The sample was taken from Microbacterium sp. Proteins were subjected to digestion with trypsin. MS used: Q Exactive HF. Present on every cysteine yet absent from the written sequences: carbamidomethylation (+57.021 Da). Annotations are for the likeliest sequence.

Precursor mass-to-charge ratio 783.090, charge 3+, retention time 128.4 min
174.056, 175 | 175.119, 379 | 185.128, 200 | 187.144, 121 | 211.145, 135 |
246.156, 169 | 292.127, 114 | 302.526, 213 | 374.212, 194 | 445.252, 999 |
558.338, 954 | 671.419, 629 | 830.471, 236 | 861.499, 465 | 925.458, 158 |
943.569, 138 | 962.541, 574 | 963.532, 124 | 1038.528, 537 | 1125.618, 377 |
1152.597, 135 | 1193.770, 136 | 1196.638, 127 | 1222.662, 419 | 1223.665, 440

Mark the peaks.
mz,ion
175.119,y1
185.128,int(IA)
246.156,y2
292.127,int(TW(kyn))
374.212,y3
445.252,y4
558.338,y5
671.419,y6
861.499,y7
962.541,y8
1038.528,b10
1125.618,y9
1196.638,y10
1222.662,b12
1223.665,b12 isotope

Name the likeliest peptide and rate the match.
{"IGIAGHNLFDIAYTW(kyn)LLAQAR": "90%"}

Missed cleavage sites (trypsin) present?
It has none.

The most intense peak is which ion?
m/z 445.252 is y4: the last 4 residues (AQAR), charge 1+.